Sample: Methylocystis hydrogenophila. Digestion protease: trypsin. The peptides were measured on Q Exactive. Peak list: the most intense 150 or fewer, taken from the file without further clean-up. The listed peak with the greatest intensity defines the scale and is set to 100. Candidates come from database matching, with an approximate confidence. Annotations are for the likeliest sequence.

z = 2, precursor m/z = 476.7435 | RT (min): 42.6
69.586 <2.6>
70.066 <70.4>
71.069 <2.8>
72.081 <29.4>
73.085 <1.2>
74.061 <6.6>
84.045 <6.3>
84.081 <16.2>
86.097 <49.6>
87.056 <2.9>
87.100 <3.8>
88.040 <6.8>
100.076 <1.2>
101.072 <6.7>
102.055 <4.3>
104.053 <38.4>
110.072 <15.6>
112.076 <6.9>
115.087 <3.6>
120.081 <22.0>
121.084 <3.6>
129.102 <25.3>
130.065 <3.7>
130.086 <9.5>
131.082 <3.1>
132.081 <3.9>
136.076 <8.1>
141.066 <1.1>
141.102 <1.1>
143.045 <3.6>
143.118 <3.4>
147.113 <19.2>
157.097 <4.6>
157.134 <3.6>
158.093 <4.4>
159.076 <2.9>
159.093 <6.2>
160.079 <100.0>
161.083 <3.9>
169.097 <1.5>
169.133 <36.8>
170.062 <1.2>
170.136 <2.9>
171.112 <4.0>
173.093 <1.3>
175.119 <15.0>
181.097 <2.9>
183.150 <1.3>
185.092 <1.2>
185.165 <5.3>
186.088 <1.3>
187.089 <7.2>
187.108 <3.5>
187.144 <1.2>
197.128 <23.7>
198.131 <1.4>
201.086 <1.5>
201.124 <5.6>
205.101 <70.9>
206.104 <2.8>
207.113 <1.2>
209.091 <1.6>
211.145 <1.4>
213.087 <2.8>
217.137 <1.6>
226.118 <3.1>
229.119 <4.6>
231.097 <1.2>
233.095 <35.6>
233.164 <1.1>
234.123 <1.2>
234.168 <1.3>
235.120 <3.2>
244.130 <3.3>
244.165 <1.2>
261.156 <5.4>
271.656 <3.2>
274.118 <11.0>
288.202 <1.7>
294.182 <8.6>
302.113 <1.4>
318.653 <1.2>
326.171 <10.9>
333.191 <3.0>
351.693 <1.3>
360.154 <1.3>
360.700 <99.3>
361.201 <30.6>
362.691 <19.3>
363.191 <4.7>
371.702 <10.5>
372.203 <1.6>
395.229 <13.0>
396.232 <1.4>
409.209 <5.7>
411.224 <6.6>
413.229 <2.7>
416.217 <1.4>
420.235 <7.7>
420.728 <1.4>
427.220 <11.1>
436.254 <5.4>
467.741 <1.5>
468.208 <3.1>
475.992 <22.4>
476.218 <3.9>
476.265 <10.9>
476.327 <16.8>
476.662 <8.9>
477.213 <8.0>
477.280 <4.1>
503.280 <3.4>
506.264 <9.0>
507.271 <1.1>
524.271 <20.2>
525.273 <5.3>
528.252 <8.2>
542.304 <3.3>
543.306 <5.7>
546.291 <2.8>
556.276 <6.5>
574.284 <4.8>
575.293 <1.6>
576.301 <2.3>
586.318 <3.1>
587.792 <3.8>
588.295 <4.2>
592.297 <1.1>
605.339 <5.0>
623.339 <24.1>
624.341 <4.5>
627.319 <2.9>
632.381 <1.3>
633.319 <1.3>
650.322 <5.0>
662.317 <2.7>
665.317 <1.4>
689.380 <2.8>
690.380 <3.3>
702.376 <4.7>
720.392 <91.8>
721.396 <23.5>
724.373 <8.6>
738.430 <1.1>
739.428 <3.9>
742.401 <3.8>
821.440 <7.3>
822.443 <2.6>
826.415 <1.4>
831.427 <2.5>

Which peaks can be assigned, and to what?
y1 +K	147.113
y2 +F	294.182
y3 +T	395.229
y4 +E	524.271
y5 +V	623.339
y6 +P	720.392
y6 2+	360.700
y7 +T	821.440
y7 2+	411.224
b2 +MT	233.095
y1-H2O	129.102
y1-NH3	130.086
y4-H2O	506.264
y6-H2O	702.376
y6-H2O 2+	351.693
a2	205.101
precursor-H2O 2+	467.741
int. PV-CO	169.133
int. PV	197.128
int. VE-CO	201.124
int. ET-H2O	213.087
int. VE	229.119
int. ET	231.097
int. PVE	326.171
int. TPVE	427.220
int. PVETF	574.284
immonium P	70.066
immonium V	72.081
immonium T	74.061
immonium E-H2O	84.045
immonium K-NH3	84.081
immonium E	102.055
immonium M	104.053
immonium F	120.081
immonium P M+1	71.069
immonium V M+1	73.085
immonium F M+1	121.084
int. PV-CO M+1	170.136
int. PV M+1	198.131
a2 M+1	206.104
y6 2+ M+1	361.201
y3 M+1	396.232
y4-H2O M+1	507.271
y4 M+1	525.273
int. PVETF M+1	575.293
y5 M+1	624.341
y6 M+1	721.396
y7 M+1	822.443

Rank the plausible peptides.
MTPVETFK, probability 0.99

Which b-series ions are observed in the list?
b2.

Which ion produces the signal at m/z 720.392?
m/z 720.392: y6, the last 6 residues (PVETFK), charge 1+.

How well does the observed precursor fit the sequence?
Computed m/z 476.7441, giving -1.2 ppm error.